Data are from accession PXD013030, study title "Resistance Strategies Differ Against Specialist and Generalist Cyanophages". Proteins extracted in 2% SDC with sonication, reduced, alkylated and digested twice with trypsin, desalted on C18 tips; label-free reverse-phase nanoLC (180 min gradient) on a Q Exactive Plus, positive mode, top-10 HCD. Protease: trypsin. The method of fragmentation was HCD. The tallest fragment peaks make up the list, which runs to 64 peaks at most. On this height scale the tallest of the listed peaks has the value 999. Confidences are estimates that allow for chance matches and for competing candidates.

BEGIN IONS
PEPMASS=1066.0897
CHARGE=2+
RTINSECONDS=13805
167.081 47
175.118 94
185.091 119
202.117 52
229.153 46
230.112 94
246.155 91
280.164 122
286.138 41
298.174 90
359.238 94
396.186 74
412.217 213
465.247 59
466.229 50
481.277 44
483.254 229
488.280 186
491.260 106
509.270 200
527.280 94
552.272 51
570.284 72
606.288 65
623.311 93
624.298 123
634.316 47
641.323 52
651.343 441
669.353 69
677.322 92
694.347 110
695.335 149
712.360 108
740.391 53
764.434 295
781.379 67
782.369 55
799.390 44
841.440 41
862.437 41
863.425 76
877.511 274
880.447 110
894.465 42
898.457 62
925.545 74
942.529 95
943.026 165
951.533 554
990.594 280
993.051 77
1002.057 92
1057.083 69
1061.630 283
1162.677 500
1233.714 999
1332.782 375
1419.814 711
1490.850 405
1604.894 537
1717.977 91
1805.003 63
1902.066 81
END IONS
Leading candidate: GATPSLNASVATALLLYE[Methyl]VAR (60%)
Peak labels: 1233.714 [y11+]; 1419.814 [y13+]; 951.533 [y18++]; 1604.894 [y15+]; 1162.677 [y10+]; 651.343 [y5+]; 1490.850 [y14+]; 1332.782 [y12+]; 764.434 [y6+]; 1061.630 [y9+]; 990.594 [y8+]; 877.511 [y7+]; 483.254 [PSLNA internal]; 412.217 [PSLN internal]; 509.270 [b6-H2O+]; 488.280 [y4+]; 943.026 [y18-NH3++]; 695.335 [b8-NH3+]; 624.298 [b7-NH3+]; 280.164 [PSL-H2O internal]; 185.091 [PS internal]; 880.447 [b10-H2O+]; 694.347 [b8-H2O+]; 712.360 [b8+]; 942.529 [y18-H2O++]; 175.118 [y1+]; 230.112 [b3+]; 527.280 [b6+]; 623.311 [b7-H2O+]; 1002.057 [y19++]; 246.155 [y2+]; 1717.977 [y16+]; 298.174 [PSL internal]; 1902.066 [y18+]; 993.051 [y19-H2O++]; 396.186 [b5-H2O+]; 570.284 [PSLNAS internal]; 1057.083 [prec-H2O++]; 781.379 [b9-H2O+]; 1805.003 [y17+]; 898.457 [b10+]; 782.369 [b9-NH3+]; 641.323 [b7+]; 202.117 [a3+]; 634.316 [y5-NH3+]; 167.081 [PS-H2O internal]; 799.390 [b9+]; 286.138 [TPS internal]